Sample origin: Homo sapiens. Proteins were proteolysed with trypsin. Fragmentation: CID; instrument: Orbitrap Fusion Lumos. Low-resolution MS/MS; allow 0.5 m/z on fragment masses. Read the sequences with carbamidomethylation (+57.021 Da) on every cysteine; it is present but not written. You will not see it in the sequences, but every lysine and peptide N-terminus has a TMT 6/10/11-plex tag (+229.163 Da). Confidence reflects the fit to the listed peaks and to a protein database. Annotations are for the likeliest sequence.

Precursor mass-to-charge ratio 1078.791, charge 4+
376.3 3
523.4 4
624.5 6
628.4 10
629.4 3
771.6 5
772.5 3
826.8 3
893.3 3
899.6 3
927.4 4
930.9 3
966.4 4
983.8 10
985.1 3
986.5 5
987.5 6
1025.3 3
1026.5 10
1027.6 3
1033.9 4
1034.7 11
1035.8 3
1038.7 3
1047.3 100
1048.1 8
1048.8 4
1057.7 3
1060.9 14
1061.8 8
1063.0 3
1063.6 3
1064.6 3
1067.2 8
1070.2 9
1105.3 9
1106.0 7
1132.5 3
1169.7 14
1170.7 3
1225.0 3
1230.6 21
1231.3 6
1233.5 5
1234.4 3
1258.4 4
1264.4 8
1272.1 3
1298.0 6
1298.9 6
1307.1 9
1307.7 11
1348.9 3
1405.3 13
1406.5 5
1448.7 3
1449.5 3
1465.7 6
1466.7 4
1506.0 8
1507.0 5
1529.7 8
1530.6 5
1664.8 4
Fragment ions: y1 376.3, y2 523.4, y3 624.5, y4 771.6, y4 isotope 772.5, y5 899.6, b13^2 983.8, y6 986.5, b16^2 1105.3, b17^2 1169.7, y19^2 1230.6, b18^2 1233.5, b19^2 1298.0, b7 1307.7, b20^2 1348.9, b21^2 1405.3, b22^2 1448.7
Call: EALKDEYDDLSDLTAAQ[Deamidated]QETLSDWESQFTFK (confidence 0.30); alternatively EALKDEYDDLSDLTAAQQETLSDWESQFTFK picked at isotope +1 (confidence 0.10); alternatively EALKDEYDDLSDLTAAQQ[Deamidated]ETLSDWESQFTFK (confidence 0.10)